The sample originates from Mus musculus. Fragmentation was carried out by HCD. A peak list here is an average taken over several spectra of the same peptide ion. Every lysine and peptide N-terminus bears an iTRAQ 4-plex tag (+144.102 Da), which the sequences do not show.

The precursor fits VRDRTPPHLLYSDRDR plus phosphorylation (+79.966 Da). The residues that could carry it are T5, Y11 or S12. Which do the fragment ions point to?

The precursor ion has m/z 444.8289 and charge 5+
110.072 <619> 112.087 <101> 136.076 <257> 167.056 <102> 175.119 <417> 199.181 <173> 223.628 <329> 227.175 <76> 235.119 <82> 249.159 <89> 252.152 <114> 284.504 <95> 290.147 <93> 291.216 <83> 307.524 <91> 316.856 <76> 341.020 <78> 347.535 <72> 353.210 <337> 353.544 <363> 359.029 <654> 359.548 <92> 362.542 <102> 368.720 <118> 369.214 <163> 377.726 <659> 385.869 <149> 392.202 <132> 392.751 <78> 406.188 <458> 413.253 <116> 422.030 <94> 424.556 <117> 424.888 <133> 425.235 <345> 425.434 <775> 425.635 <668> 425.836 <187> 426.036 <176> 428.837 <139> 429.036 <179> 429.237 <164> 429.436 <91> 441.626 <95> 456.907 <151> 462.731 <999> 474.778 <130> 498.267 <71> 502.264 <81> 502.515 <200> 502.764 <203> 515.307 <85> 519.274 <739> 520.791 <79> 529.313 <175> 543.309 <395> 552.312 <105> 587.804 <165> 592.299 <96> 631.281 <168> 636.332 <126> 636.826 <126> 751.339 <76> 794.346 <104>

Checked against y6^2 at 406.188, y7^2 at 462.731 and y8^2 at 519.274: T5 fits, no fit for Y11. Evidence: y6^2 at 406.188, y7^2 at 462.731 and y8^2 at 519.274. Fits T5. Does not fit S12. The position is T5, as in VRDRT[+79.9663]PPHLLYSDRDR.

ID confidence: firm, 99%
Matched peaks:
  462.731 y7^2
  425.434 precursor-H3PO4^5+i
  519.274 y8^2
  425.635 precursor-H3PO4^5+2i
  377.726 b5-H3PO4^2
  110.072 H immonium
  406.188 y6^2
  175.119 y1
  543.309 b8-H3PO4^2
  425.235 precursor-H3PO4^5
  223.628 y3^2
  136.076 Y immonium
  425.836 precursor-H3PO4^5+3i
  199.181 internal-LL-CO
  631.281 y5-NH3
  587.804 y9^2
  456.907 y11^3
  424.888 y10^3+i
  392.202 y9^3
  474.778 b7-H3PO4^2
  636.826 y10^2+i
  636.332 y10^2
  424.556 y10^3
  794.346 y6-NH3
  112.087 R-NH3 immonium
  592.299 b8^2
  290.147 y2
  515.307 b3
  235.119 internal-PH
  227.175 internal-LL